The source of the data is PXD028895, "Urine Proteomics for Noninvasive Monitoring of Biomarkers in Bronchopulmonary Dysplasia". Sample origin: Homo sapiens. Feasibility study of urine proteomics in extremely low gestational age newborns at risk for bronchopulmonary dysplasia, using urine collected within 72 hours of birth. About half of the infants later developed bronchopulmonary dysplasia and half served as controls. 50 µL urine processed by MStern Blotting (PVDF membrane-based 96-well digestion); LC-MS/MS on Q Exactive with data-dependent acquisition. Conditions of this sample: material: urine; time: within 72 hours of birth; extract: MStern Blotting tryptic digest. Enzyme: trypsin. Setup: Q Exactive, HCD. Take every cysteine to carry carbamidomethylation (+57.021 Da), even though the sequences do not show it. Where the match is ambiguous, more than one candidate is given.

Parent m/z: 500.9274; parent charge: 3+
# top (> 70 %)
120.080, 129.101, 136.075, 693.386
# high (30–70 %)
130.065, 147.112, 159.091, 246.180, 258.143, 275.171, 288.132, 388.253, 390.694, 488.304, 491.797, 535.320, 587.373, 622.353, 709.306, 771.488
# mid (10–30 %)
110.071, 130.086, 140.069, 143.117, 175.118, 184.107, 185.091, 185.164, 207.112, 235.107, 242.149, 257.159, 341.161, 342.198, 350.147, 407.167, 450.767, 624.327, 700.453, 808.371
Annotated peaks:
147.112: y1
275.171: y2
388.253: y3
535.320: y4
622.353: y5
693.386: y6
709.306: b5
808.371: b6
129.101: y1-H2O
130.086: y1-NH3
257.159: y2-H2O
258.143: y2-NH3
207.112: int SF-CO
235.107: int SF
242.149: int LQ
350.147: int YW
407.167: int YWG
120.080: immonium F
136.075: immonium Y
159.091: immonium W
Sequence: [Carbamyl]-MKYWGVASFLQK
Conf.: 0.80
Precursor neutral mass: 1499.760 Da